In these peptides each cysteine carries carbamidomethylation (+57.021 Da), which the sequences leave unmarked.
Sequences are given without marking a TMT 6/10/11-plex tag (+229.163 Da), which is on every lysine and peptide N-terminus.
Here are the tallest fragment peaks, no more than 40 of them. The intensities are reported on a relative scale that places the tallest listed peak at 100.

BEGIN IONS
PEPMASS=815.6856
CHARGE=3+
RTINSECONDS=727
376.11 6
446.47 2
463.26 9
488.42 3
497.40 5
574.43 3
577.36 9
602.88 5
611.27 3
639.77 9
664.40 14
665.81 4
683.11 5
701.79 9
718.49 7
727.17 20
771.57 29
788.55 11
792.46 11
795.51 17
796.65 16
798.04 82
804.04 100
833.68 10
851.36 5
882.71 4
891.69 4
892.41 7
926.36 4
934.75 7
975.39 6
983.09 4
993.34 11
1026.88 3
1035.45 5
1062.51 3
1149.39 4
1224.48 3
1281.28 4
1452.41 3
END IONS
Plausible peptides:
1) M(ox)S(ph)GGSTM(ox)SSGGGNTNNSNSK - weak
2) M(ox)SGGSTM(ox)S(ph)SGGGNTNNSNSK - very weak
3) M(ox)SGGS(ph)TM(ox)SSGGGNTNNSNSK - very weak
4) M(ox)SGGSTM(ox)SS(ph)GGGNTNNSNSK - very weak
Measured neutral mass: 2444.035 Da
Interpreted peaks under the best match: y1 (376.11) | y2 (463.26) | y3 (577.36) | y10++ (611.27) | y11++ (639.77) | y4 (664.40) | y6 (892.41) | b17++ (934.75) | b7 or y7 (993.34) | b9-H2O (1149.39) | b10 (1224.48) | b11 (1281.28) | b13 (1452.41)

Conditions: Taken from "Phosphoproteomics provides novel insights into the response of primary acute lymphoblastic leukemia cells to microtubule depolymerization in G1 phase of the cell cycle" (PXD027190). The sample derives from Homo sapiens. Sample conditions: strain: ALL-5 primary acute lymphoblastic leukemia cells; material: cells (G1 phase, elutriated); health: acute lymphoblastic leukemia; medium: Iscove's Modified Dulbecco's Medium with supplements; extract: phosphopeptide enriched (TiO2 and Fe-NTA). The peptides come from proteins digested with trypsin. The mass spectrometer used for acquisition was Orbitrap Fusion Lumos. Fragment masses are of low resolution, good to about 0.5 m/z.